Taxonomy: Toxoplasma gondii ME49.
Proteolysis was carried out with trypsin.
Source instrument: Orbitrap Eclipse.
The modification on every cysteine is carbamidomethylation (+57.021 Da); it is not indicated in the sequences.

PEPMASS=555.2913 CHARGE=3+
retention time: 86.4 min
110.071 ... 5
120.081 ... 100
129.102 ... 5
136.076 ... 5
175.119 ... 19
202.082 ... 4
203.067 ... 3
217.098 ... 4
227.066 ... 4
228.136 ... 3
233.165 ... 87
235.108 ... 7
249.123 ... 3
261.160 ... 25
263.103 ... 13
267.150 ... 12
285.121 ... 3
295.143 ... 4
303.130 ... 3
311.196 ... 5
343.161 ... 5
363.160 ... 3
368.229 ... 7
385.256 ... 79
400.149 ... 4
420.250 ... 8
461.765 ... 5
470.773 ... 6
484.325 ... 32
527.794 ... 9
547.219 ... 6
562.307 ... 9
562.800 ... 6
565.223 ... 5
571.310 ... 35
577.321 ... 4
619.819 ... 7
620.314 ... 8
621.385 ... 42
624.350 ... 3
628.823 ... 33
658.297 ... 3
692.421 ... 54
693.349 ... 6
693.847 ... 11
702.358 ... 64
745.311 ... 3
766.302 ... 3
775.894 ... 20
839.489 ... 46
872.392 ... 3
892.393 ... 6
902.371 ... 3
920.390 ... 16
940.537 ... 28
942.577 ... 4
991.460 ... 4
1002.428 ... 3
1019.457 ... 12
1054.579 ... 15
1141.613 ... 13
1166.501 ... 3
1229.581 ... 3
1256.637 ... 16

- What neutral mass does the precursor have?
  1662.852 Da, obtained as 3 × (m/z − 1.00728).

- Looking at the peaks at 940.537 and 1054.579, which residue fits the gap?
  The peaks are 114.042 apart, matching asparagine (N) with residue mass 114.043.

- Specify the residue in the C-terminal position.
  Arginine (R)

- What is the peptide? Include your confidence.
  LFFDSNTFAHVPLR
Estimated confidence: 99%

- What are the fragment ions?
  110.07 -> H immonium | 120.08 -> F immonium | 175.12 -> y1 | 202.08 -> SN internal | 203.07 -> DS internal | 233.17 -> a2 | 235.11 -> FD-CO internal | 249.12 -> TF internal | 261.16 -> b2 | 263.10 -> FD internal | 267.15 -> FF-CO internal | 285.12 -> SNT-H2O internal | 295.14 -> FF internal | 303.13 -> SNT internal | 311.20 -> y5(2+) | 368.23 -> y3-NH3 | 385.26 -> y3 | 420.25 -> y7(2+) | 461.77 -> y8-H2O(2+) | 470.77 -> y8(2+) | 484.33 -> y4 | 527.79 -> y9(2+) | 562.31 -> y10-H2O(2+) | 562.80 -> y10-NH3(2+) | 571.31 -> y10(2+) | 619.82 -> y11-H2O(2+) | 620.31 -> y11-NH3(2+) | 621.39 -> y5 | 628.82 -> y11(2+) | 692.42 -> y6 | 693.35 -> y12-H2O(2+) | 693.85 -> y12-NH3(2+) | 702.36 -> y12(2+) | 775.89 -> y13(2+) | 839.49 -> y7 | 940.54 -> y8 | 1054.58 -> y9 | 1141.61 -> y10 | 1256.64 -> y11